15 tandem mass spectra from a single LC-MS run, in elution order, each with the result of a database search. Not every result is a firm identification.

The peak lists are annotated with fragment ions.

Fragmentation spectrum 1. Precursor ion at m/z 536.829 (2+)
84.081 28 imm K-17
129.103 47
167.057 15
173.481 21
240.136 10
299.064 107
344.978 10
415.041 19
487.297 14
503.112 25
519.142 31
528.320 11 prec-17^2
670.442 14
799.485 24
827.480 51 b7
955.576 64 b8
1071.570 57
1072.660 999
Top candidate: RNVKSLEKV
Reliability: very low, 25%
Other candidates: none close

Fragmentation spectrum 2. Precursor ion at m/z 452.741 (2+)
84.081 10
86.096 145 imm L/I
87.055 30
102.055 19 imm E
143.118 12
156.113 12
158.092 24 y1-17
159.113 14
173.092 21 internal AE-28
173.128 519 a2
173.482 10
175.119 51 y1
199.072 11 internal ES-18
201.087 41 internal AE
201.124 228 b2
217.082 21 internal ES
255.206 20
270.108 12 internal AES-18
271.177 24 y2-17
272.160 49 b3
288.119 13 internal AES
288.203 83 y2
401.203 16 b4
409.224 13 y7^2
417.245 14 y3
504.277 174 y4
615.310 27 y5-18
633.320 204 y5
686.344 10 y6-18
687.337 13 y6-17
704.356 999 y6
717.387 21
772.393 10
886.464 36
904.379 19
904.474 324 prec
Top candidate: SLAESELR
Reliability: very high, 99%
Other candidates: none close

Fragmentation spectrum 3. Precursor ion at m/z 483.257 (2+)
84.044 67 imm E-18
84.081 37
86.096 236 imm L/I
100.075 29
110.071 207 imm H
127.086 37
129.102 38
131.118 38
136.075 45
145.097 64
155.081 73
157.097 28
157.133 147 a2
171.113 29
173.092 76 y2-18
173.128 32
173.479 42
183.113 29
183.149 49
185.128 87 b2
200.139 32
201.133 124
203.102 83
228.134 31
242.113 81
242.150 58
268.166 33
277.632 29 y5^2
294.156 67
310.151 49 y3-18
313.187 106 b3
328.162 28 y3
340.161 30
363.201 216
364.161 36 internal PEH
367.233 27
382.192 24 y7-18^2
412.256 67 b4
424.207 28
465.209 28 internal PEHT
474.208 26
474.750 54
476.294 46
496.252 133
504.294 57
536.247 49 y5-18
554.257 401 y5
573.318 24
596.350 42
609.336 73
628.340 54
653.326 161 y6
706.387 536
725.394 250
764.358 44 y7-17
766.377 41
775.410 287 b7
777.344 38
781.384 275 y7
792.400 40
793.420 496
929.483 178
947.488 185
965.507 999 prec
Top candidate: ALQVPEHTA
Reliability: high, 95%
Other candidates: none close

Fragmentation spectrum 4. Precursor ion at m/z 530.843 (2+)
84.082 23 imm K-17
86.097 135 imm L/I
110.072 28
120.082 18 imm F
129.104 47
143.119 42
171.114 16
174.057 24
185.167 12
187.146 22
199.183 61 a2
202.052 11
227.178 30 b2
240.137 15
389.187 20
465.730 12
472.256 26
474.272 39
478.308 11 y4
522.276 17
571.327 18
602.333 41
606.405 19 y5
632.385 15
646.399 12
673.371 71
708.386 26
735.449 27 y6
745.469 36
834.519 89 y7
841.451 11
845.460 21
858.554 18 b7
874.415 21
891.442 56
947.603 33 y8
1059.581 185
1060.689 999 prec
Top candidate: LLVEKKFLA
Reliability: very high, 99%
Other candidates: none close

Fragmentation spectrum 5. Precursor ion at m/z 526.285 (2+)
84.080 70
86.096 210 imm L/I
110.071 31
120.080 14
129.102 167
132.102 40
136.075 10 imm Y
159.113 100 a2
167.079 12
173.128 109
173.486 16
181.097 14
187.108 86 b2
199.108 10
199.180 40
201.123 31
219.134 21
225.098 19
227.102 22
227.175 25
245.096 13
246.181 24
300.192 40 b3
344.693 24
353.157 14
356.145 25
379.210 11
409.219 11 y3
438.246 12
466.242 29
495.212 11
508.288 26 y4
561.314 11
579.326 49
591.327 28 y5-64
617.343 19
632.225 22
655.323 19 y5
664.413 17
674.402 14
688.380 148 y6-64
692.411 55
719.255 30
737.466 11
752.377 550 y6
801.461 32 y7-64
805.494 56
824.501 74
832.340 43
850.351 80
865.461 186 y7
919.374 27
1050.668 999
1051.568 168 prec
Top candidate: SVLPM[+15.9949]VYRA
Reliability: high, 95%
Other candidates: none close
Looks chimeric with: SLPEEM[+15.9949]ESL (2+, m/z 525.74): y1 132.102, b2 201.123, y2 219.134, y4 495.212, b7 832.340, y7 850.351, b8 919.374

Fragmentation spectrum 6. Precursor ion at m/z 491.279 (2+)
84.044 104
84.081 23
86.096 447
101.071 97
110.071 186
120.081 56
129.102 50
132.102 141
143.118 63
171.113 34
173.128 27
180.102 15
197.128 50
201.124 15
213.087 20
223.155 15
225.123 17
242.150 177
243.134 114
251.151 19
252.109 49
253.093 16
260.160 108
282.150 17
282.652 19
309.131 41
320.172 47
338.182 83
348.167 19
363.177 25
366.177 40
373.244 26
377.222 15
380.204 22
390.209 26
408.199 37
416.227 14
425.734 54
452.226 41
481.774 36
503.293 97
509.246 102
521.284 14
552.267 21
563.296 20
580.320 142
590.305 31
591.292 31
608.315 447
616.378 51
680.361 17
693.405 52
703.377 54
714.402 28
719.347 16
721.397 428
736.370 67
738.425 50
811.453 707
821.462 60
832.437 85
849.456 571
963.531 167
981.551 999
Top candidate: unidentified
Several fragments fit a peptide of similar m/z: SLHNGVIQL (2+, m/z 490.78): y1 132.102, b2 201.124, y2 260.160, b3 338.182, y3 373.244, b4 452.226, b5 509.246, b6 608.315, b7 721.397, b8 849.456

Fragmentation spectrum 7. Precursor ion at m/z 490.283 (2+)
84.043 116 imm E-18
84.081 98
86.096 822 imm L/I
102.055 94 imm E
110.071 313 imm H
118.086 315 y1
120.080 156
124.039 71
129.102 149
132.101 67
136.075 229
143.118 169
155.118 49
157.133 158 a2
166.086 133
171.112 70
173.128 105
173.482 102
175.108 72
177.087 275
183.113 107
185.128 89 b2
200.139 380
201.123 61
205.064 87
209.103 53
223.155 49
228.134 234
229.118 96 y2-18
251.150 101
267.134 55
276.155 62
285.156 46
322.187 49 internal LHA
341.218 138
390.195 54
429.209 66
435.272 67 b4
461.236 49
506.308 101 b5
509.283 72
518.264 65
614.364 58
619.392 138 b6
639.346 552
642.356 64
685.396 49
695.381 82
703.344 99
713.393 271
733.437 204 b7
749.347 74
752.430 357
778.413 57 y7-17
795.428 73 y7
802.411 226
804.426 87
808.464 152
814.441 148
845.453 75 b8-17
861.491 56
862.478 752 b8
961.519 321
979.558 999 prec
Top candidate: ALLHALNEV
Reliability: high, 95%
Other candidates: none close

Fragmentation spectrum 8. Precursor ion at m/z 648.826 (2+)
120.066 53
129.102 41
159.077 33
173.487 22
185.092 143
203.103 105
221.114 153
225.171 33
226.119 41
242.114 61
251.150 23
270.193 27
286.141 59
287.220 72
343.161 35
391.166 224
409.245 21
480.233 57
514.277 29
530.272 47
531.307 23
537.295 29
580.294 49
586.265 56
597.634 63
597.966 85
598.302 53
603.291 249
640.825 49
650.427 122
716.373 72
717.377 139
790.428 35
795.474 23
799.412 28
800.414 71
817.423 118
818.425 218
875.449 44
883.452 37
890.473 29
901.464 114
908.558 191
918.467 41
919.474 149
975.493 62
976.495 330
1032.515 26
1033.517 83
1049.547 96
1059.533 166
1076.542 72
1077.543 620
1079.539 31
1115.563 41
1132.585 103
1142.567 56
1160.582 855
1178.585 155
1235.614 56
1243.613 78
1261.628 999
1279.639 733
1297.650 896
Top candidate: none found

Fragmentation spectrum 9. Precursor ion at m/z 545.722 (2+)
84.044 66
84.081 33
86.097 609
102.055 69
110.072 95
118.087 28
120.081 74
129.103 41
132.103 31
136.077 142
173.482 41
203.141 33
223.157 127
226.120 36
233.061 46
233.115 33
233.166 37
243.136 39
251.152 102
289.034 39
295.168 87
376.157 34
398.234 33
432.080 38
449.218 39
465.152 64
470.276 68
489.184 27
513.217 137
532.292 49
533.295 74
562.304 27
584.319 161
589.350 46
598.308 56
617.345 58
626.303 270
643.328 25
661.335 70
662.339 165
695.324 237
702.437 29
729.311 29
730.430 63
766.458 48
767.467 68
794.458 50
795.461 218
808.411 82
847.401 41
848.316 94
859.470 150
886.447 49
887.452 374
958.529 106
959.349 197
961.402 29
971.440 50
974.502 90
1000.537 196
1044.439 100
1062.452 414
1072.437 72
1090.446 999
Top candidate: unidentified

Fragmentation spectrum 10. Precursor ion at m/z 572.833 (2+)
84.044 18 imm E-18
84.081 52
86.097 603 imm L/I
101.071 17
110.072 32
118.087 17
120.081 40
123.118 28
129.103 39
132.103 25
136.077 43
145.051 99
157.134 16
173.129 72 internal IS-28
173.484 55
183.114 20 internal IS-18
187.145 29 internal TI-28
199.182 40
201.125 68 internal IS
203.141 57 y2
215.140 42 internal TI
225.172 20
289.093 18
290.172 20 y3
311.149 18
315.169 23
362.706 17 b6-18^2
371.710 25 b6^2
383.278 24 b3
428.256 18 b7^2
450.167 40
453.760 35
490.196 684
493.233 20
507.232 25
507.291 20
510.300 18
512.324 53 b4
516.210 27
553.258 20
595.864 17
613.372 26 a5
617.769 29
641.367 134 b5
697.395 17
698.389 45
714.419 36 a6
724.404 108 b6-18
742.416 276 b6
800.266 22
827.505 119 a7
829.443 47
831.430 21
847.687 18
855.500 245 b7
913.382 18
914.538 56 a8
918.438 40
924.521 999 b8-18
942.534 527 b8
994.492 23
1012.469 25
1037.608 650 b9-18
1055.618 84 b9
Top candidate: RLIEETISIA
Reliability: high, 95%
Other candidates: none close

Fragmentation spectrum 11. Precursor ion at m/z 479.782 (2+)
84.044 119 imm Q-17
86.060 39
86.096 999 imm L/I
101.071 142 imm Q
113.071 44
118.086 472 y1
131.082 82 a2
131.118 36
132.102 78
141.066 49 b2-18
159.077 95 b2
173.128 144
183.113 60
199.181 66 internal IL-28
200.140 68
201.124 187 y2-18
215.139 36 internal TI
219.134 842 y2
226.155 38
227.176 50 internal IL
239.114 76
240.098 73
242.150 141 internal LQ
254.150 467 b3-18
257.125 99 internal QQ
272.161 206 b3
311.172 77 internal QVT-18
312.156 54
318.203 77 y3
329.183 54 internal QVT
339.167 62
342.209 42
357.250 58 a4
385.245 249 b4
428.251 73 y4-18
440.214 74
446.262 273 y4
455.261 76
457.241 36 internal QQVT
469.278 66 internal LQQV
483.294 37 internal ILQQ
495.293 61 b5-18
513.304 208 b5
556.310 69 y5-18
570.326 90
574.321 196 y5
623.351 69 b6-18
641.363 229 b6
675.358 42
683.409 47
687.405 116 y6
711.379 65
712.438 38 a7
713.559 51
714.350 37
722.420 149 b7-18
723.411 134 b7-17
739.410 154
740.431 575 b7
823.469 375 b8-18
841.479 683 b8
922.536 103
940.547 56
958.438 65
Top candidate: GTILQQVTV
Reliability: very high, 98%
Other candidates: none close

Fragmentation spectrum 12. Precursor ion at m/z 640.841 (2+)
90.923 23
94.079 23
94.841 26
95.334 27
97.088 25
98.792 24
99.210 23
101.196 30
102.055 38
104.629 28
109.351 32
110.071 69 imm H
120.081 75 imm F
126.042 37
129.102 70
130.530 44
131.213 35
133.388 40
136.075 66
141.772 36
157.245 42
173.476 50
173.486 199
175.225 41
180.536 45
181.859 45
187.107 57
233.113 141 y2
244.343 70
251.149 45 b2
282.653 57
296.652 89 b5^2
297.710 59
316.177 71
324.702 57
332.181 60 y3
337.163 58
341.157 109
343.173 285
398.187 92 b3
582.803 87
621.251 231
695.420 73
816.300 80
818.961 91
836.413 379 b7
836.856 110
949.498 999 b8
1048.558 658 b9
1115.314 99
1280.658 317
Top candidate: HLM[+15.9949]PPPFLVDV
Reliability: high, 95%
Other candidates: none close

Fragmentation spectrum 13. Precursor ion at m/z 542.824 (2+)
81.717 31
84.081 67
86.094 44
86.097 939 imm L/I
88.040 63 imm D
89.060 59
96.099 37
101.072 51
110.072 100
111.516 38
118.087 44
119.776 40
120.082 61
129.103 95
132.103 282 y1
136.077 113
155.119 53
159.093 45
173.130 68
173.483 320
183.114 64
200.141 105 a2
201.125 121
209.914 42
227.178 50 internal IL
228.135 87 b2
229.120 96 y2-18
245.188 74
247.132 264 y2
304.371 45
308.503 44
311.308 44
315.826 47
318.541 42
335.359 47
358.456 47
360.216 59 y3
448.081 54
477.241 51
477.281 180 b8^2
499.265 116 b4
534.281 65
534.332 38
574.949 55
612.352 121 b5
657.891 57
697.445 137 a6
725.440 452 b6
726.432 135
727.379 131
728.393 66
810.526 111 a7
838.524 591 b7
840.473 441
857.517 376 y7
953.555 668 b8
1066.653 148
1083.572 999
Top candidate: NLDRILLDI
Reliability: high, 95%
Other candidates: none close

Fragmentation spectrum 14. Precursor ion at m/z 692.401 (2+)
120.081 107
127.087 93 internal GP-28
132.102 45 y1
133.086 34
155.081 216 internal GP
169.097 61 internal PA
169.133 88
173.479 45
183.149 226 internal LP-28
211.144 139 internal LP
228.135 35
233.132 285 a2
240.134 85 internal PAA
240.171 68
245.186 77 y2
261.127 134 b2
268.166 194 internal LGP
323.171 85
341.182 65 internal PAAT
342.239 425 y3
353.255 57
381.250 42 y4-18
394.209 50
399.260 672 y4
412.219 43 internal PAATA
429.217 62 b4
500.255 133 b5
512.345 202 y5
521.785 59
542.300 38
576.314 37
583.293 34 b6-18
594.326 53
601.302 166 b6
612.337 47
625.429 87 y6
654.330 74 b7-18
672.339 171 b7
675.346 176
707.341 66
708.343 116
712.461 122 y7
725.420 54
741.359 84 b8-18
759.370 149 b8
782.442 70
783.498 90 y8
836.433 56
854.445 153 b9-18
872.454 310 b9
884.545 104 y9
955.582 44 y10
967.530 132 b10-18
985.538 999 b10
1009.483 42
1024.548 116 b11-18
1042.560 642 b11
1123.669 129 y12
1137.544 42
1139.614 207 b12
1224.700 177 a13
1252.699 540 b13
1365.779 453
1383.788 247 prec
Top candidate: M[+15.9949]LPAATASLLGPLL
Reliability: very high, 99%
Other candidates: none close

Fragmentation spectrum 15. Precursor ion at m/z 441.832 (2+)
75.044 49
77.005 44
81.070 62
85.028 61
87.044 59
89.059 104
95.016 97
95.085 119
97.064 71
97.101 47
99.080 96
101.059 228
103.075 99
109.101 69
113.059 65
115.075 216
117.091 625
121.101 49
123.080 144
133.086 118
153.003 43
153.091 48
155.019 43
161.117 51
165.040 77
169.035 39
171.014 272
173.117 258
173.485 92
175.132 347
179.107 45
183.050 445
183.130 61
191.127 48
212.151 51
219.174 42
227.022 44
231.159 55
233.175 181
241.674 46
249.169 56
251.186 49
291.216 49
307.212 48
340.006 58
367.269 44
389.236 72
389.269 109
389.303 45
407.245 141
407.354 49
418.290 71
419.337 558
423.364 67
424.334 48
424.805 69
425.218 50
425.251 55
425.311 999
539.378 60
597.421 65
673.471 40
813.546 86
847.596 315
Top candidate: unknown

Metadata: Species: Homo sapiens. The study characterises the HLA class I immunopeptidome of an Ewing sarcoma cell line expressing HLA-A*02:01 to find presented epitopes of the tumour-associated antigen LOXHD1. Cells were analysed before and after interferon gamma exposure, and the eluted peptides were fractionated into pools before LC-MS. Sample conditions: run type: fraction series; strain: SK-N-MC expressing HLA-A*02:01; material: cells; health: Ewing sarcoma; treatment: untreated; extract: HLA class I peptides (bb7.2 immunoprecipitation); fraction: 2. Data were acquired on peptides that had not been treated with a protease. Acquired on Orbitrap Fusion.